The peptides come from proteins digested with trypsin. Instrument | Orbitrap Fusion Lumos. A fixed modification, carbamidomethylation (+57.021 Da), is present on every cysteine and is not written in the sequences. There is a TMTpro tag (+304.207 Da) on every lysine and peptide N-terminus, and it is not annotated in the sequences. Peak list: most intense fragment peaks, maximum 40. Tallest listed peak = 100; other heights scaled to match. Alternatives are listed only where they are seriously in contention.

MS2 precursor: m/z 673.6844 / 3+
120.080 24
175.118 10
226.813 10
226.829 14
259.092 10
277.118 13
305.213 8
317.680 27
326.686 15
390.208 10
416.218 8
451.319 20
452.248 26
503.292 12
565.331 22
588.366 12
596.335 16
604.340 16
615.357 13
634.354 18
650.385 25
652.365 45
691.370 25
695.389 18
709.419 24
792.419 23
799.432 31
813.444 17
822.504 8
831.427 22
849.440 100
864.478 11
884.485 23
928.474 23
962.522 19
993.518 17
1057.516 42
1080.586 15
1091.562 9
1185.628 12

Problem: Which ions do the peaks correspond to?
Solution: 175.118 [y1] | 390.208 [y3] | 503.292 [y4] | 604.340 [y5] | 691.370 [y6] | 792.419 [y7] | 849.440 [y8] | 962.522 [y9] | 1091.562 [y10] | 452.248 [b1] | 565.331 [b2] | 652.365 [b3] | 799.432 [b4] | 928.474 [b5] | 1057.516 [b6] | 831.427 [y8-H2O] | 416.218 [y8-H2O++] | 588.366 [b3-CH4SO] | 634.354 [b3-H2O] | 864.478 [b5-CH4SO] | 993.518 [b6-CH4SO] | 259.092 [internal EE] | 277.118 [internal FE] | 120.080 [immonium F] | 305.213 [cleaved tag]

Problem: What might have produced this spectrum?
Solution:
1. M[Oxidation]LSFEEIGTSTLQSR, 99%
Likely also present: TMLYAINGGVDEK/3 at m/z 673.71, with 451.319 [y1] | 650.385 [b3] | 695.389 [y3] | 813.444 [b4] | 884.485 [b5]